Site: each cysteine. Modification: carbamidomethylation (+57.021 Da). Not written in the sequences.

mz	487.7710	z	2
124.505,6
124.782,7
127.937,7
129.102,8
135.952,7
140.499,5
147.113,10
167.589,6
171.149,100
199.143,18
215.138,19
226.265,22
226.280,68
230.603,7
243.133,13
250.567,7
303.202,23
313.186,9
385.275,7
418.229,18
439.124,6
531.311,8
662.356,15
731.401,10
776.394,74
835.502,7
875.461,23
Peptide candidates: {"VVNMLDGVK": "99%"}
Modified residues: none; Cleavages seen: 7 of 8; Protein: Large ribosomal subunit protein uL6 alpha-beta domain-containing protein (CHLRE_12g494050v5, A8JDP4); Residues: 126-134; Protein's organism: Chlamydomonas reinhardtii; Residues whose order the peaks leave open: G7-V8
Assignments:
124.505,6 [n/a]
124.782,7 [n/a]
127.937,7 [n/a]
129.102,8 [y1-H2O]
135.952,7 [n/a]
140.499,5 [n/a]
147.113,10 [y1]
167.589,6 [n/a]
171.149,100 [a2]
199.143,18 [b2]
215.138,19 [n/a]
226.265,22 [n/a]
226.280,68 [n/a]
230.603,7 [n/a]
243.133,13 [n/a]
250.567,7 [n/a]
303.202,23 [y3]
313.186,9 [b3]
385.275,7 [n/a]
418.229,18 [y4]
439.124,6 [n/a]
531.311,8 [y5]
662.356,15 [y6]
731.401,10 [n/a]
776.394,74 [y7]
835.502,7 [n/a]
875.461,23 [y8]

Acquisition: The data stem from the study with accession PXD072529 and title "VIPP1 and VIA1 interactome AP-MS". Organisms in this study: Synechocystis sp. PCC 6803 and Chlamydomonas reinhardtii. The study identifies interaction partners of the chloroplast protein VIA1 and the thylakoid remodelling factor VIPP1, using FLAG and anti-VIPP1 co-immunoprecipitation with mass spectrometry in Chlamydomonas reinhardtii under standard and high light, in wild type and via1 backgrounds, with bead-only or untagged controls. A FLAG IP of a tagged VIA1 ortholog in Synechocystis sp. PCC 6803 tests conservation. The sample: extract: co-immunoprecipitation eluate, in-gel trypsin digest. Digestion was done with trypsin. The fragments were produced by HCD.